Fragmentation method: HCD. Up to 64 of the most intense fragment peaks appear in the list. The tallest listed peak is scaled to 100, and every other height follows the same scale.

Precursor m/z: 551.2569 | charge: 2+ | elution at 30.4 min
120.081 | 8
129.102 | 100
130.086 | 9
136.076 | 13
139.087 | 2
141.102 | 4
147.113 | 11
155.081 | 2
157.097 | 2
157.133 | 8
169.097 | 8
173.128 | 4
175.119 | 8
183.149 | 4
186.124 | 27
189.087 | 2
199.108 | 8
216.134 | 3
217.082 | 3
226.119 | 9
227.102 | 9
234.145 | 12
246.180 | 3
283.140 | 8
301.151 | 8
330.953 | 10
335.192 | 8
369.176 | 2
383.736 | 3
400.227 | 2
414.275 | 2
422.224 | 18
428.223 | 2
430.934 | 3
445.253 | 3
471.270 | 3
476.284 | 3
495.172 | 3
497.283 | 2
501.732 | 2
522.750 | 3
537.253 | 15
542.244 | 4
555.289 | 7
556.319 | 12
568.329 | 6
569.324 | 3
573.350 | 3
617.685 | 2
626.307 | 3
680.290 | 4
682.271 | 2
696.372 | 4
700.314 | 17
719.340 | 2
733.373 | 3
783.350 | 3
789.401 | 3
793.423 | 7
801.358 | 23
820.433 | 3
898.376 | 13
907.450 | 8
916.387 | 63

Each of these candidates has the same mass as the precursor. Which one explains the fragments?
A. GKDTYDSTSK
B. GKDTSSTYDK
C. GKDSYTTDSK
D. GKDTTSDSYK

GKDTYDSTSK, candidate A. Matched ions (b and y): 13 for A, 7 for B, 7 for C and 7 for D.

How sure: high
Annotation: 129.102 -> y1-H2O | 916.387 -> y8 | 186.124 -> b2 | 801.358 -> y7 | 422.224 -> y4 | 700.314 -> y6 | 537.253 -> y5 | 898.376 -> y8-H2O | 136.076 -> imm(Y) | 234.145 -> y2 | 147.113 -> y1 | 130.086 -> y1-NH3 | 169.097 -> b2-NH3 | 283.140 -> b5^2 | 301.151 -> b3 | 335.192 -> y3 | 542.244 -> p-H2O^2 | 680.290 -> b6 | 783.350 -> y7-H2O | 522.750 -> y9^2 | 216.134 -> y2-H2O | 217.082 -> int(DT) | 495.172 -> int(DTYD) | 189.087 -> int(ST)